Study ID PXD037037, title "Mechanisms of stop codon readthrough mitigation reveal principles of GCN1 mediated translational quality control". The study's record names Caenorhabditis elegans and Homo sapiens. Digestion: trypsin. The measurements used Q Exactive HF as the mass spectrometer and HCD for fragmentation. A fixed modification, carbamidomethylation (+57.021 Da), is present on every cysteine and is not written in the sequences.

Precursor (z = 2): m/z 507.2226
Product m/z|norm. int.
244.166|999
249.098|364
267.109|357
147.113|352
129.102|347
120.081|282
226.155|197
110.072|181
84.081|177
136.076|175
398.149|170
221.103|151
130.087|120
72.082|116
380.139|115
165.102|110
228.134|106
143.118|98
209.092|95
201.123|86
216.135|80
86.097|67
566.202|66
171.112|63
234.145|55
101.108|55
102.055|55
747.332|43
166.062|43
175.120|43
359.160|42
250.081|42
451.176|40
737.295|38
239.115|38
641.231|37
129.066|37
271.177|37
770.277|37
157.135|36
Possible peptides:
1) EHMADADPK [99%]
Elemental formula: C41H64N12O16S
Calculated mass: 1012.4284 Da
Precursor mass error: +2.2 ppm
Matched intensity: 67%
Bonds covered: 4 of 8
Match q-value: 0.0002
Species: Caenorhabditis elegans
Measured neutral mass: 1012.431 Da
Assigned peaks:
84.081  K-NH3 immonium
101.108  K immonium
102.055  a1
110.072  H immonium
129.102  y1-H2O
130.087  y1-NH3
147.113  y1
226.155  y2-H2O
239.115  a2
244.166  y2
249.098  b2-H2O
267.109  b2
380.139  b3-H2O
398.149  b3
451.176  b4-H2O
566.202  b5-H2O
747.332  y7
770.277  b7